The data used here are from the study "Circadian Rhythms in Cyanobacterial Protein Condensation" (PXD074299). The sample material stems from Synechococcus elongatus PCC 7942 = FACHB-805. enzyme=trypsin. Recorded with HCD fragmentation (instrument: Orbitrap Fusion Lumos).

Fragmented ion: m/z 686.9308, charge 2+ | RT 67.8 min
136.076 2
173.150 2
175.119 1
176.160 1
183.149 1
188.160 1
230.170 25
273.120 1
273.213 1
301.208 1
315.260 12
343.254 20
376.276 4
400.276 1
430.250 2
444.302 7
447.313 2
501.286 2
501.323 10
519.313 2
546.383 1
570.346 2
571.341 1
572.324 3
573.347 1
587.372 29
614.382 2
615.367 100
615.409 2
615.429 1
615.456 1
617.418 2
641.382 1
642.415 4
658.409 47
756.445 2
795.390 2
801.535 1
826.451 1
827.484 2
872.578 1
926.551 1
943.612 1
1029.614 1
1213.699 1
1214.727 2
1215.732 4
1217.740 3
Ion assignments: 230.170 cleaved tag | 273.213 a1 | 301.208 b1 | 376.276 y1 | 430.250 b2 | 447.313 y2 | 501.286 b3 | 546.383 y3 | 572.324 b4 | 617.418 y4 | 756.445 b6 | 801.535 y6 | 827.484 b7 | 872.578 y7 | 926.551 b8 | 943.612 y8
Proposed sequence: [TMT6plex]-AEAAIAAVAK[TMT6plex]
How sure: probable, 90%
Mods: a TMT 6/10/11-plex tag on the N-terminus and a TMT 6/10/11-plex tag on K10; Elemental formula: C56[13C]8H111N13[15N]2O17; Calculated monoisotopic mass: 1371.8491 Da; Mass error: -1.5 ppm; Share of listed intensity explained: 16%; Protein match: Uncharacterized AAA domain-containing protein ycf46 (Synpcc7942_1620, Q31MR9); Species: Synechococcus elongatus; Stretches of unproven order: I5-A6